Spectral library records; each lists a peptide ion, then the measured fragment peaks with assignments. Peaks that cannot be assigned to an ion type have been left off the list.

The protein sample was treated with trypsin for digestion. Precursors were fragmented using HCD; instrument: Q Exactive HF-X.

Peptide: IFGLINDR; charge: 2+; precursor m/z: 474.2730
120.083 <545> "immonium F"
175.121 <231> "y1"
205.100 <33> "internal FG"
233.168 <526> "a2"
261.164 <128> "b2"
284.200 <18> "internal GLI"
318.186 <142> "b3"
387.167 <42> "y3-NH3"
404.195 <81> "y3"
500.255 <20> "y4-NH3"
517.280 <213> "y4"
630.362 <77> "y5"
670.362 <22> "y6-NH3"
687.388 <999> "y6"
834.458 <394> "y7"
P(correct): 0.90

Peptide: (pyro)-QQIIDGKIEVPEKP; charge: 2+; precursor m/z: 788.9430
116.072 <297> "y1"
240.101 <161> "b2"
244.169 <281> "y2"
325.191 <213> "a3"
342.210 <92> "internal IID"
353.186 <583> "b3"
355.202 <999> "y3-H2O"
414.240 <56> "internal IDGK"
466.274 <176> "b4"
470.265 <562> "y4"
569.341 <87> "y5"
581.301 <49> "b5"
612.853 <49> "y11++"
638.323 <57> "b6"
879.506 <155> "b8"
1008.547 <178> "b9"
1079.623 <64> "a10"
1107.620 <352> "b10"
1111.624 <152> "y10"
1224.693 <58> "y11"
1333.728 <129> "b12"
P(correct): 0.99

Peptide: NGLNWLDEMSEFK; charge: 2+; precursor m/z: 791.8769
147.115 <234> "y1"
159.093 <230> "immonium W"
172.074 <875> "b2"
268.133 <198> "b3-NH3"
285.159 <999> "b3"
294.184 <426> "y2"
399.206 <201> "b4"
641.298 <229> "y5"
770.344 <251> "y6"
885.377 <761> "y7"
998.460 <771> "y8"
1184.544 <590> "y9"
1298.591 <767> "y10"
P(correct): 0.99

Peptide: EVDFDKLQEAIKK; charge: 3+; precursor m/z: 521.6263
101.073 <110> "immonium Q"
102.057 <130> "a1"
120.083 <612> "immonium F"
129.104 <999> "y1-H2O"
130.088 <179> "y1-NH3"
147.115 <355> "y1"
187.110 <184> "internal VD-CO"
201.126 <778> "a2"
211.111 <345> "b2-H2O"
215.106 <59> "internal VD"
229.122 <100> "b2"
235.111 <304> "internal DF-CO"
242.190 <67> "internal KL"
244.133 <168> "internal DK"
257.200 <53> "y2-H2O"
263.106 <103> "internal DF"
275.212 <269> "y2"
326.139 <145> "b3-H2O"
350.212 <61> "y6-NH3++"
378.133 <59> "internal DFD"
388.297 <84> "y3"
445.589 <55> "y11+++"
459.336 <150> "y4"
479.315 <243> "y8++"
515.624 <53> "parent-H2O+++"
527.823 <65> "y9-H2O++"
528.320 <85> "y9-NH3++"
536.829 <461> "y9++"
588.380 <213> "y5"
610.364 <375> "y10++"
658.874 <78> "y11-H2O++"
659.368 <132> "y11-NH3++"
667.879 <778> "y11++"
699.418 <137> "y6-NH3"
716.445 <149> "y6"
P(correct): 0.99